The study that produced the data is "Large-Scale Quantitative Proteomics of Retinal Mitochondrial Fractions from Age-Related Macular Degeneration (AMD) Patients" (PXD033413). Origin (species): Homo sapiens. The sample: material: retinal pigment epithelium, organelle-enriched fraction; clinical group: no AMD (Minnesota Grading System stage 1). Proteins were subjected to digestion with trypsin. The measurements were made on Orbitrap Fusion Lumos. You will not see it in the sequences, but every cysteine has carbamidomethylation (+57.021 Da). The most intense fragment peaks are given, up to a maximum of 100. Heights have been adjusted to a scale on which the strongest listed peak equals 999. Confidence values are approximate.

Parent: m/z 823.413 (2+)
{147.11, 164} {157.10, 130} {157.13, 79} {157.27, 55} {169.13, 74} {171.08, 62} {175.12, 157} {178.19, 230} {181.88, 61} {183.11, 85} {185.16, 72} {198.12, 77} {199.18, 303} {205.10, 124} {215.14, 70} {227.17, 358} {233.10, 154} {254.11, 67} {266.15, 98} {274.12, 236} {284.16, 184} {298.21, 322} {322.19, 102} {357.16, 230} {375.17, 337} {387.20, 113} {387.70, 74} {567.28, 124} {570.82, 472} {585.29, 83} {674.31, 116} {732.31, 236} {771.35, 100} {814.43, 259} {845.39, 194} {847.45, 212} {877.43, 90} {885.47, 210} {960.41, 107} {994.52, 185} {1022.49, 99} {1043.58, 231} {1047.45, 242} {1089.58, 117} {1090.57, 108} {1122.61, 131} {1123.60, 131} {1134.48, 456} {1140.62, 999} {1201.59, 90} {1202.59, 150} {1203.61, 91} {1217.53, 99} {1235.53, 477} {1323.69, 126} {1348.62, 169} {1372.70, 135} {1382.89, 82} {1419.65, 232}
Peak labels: 175.12: y1 +R | 387.20: y3 +PS(fo) | 732.31: y6 +GCQ | 845.39: y7 +L | 1047.45: y9 +SD | 1134.48: y10 +S | 1235.53: y11 +T | 1348.62: y12 +L | 1419.65: y13 +A | 227.17: b2 +LL | 298.21: b3 +A | 199.18: a2
Proposed peptide: LLALTSSDLGCQPS(fo)R
Confidence in the match: probable, 85%
Monoisotopic mass: 1644.8141 Da
Backbone bonds with an ion: 9 of 14
Source protein: Transmembrane protein 192 (TMEM192, Q8IY95)
Species: Homo sapiens
Neutral mass: 1644.811 Da
Residues whose order the peaks leave open: S7-D8, G10-Q12, P13-S14